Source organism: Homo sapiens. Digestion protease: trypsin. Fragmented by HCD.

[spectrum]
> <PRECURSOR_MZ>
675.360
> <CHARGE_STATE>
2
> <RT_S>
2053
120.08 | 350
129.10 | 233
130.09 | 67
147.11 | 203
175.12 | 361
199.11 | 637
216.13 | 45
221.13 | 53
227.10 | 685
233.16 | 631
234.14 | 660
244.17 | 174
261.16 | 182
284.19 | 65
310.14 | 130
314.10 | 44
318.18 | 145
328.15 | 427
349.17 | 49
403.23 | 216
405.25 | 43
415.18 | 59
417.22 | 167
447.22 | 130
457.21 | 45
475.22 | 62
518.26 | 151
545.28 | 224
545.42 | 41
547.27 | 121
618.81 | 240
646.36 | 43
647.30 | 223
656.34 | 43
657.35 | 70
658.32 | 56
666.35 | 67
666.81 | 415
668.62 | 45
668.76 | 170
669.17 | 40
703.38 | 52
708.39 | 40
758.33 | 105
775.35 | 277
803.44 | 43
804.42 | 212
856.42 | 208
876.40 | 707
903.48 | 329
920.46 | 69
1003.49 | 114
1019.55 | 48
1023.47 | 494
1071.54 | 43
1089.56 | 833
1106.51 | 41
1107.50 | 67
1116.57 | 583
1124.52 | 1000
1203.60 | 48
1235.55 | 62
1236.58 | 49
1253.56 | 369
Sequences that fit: {"LFGEVTRPTN[Deamidated]SK": 0.99}
Molecular formula: C59H96N16O20; Calculated monoisotopic mass: 1348.6987 Da; Backbone bonds with an ion: 10 of 11; Species: Homo sapiens; Observed mass: 1348.705 Da
Annotation: 1089.56 is y10+; 234.14 is y2+; 233.16 is a2+; 1116.57 is b10+; 120.08 is Imm-F; 903.48 is y8+; 618.81 is y11++; 129.10 is y1-H2O+; 545.28 is y10++; 804.42 is y7+; 147.11 is y1+; 261.16 is b2+; 318.18 is b3+; 447.22 is b4+; 547.27 is y5+; 666.35 is precursor-H2O++; 130.09 is y1-NH3+; 703.38 is y6+; 349.17 is y3+; 1203.60 is b11+; 216.13 is y2-H2O+; 1071.54 is y10-H2O+; 803.44 is b7+
Probable co-eluting peptide: PETFTQEDIDR/2 at m/z 675.81, with 175.12 is y1+; 227.10 is b2+; 328.15 is b3+; 403.23 is y3+; 518.26 is y4+; 647.30 is y5+; 775.35 is y6+; 876.40 is y7+; 1023.47 is y8+; 1124.52 is y9+; 1253.56 is y10+